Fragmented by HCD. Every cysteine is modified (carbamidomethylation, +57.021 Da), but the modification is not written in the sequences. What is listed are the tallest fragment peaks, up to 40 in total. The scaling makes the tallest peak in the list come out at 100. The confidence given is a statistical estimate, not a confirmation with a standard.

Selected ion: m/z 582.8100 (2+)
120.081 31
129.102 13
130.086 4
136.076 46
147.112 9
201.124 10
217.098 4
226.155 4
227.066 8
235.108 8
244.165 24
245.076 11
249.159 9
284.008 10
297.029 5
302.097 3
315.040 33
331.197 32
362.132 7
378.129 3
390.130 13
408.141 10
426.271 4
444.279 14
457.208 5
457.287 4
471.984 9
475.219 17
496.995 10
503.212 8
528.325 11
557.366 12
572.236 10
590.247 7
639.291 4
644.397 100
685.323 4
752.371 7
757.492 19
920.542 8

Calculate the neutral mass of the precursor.
That works out to 1163.605 Da: (m/z − 1.00728) × 2.

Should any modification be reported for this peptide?
Negative.

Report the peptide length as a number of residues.
Its length is 10 residues.

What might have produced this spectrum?
  EDYISILSPK	secure, 99%

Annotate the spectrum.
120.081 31 unknown
129.102 13 y1-H2O
130.086 4 y1-NH3
136.076 46 imm Y
147.112 9 y1
201.124 10 int IS
217.098 4 unknown
226.155 4 y2-H2O
227.066 8 b2-H2O
235.108 8 unknown
244.165 24 y2
245.076 11 b2
249.159 9 unknown
284.008 10 unknown
297.029 5 unknown
302.097 3 unknown
315.040 33 unknown
331.197 32 y3
362.132 7 unknown
378.129 3 unknown
390.130 13 b3-H2O
408.141 10 b3
426.271 4 y4-H2O
444.279 14 y4
457.208 5 unknown
457.287 4 unknown
471.984 9 unknown
475.219 17 unknown
496.995 10 unknown
503.212 8 b4-H2O
528.325 11 unknown
557.366 12 y5
572.236 10 unknown
590.247 7 b5-H2O
639.291 4 unknown
644.397 100 y6
685.323 4 unknown
752.371 7 unknown
757.492 19 unknown
920.542 8 y8